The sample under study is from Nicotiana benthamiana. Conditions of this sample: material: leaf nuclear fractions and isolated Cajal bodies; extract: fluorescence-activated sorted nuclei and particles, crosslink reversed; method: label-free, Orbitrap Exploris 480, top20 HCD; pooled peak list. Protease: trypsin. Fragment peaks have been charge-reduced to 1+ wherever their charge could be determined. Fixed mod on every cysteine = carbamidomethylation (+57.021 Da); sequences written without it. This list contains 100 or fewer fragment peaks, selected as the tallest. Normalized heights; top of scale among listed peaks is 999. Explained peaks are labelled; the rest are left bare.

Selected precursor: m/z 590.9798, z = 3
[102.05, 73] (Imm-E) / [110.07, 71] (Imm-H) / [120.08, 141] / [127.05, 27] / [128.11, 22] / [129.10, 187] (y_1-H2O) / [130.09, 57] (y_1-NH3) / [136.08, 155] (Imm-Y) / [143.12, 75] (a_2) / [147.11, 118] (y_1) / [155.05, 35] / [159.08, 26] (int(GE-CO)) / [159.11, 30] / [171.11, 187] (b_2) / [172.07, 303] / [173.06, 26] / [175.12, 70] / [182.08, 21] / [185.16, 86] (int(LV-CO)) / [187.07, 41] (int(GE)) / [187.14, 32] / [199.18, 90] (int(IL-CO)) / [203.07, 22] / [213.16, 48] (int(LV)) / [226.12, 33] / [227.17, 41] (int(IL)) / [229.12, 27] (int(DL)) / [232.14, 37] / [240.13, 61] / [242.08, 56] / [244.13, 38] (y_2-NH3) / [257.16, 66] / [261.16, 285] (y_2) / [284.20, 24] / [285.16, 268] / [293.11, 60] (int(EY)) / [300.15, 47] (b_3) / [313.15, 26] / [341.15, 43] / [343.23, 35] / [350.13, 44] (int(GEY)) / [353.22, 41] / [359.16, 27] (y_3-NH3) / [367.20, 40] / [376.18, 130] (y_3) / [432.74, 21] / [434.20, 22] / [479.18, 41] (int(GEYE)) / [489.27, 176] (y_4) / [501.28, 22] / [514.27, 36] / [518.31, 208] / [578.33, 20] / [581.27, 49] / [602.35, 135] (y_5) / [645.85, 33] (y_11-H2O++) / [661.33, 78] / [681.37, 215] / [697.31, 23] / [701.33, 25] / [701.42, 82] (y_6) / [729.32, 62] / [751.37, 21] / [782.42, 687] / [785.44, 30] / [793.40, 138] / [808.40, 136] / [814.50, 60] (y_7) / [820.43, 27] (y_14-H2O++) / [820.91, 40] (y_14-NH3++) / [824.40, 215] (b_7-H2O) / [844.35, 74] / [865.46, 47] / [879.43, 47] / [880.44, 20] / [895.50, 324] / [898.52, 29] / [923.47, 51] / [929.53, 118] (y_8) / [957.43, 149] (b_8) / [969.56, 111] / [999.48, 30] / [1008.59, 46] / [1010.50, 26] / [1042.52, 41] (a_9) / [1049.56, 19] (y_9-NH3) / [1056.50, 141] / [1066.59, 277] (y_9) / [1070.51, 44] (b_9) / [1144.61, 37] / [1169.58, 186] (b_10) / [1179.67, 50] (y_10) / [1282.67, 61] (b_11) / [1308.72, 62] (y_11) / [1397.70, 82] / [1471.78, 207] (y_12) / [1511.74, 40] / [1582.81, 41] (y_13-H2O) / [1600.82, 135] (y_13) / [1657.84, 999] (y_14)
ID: IGEYELHDLVILDNK
P(correct): 99%
Error: -1.4 ppm | Explained intensity: 54% | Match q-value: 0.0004 | Residues the ladder does not order: none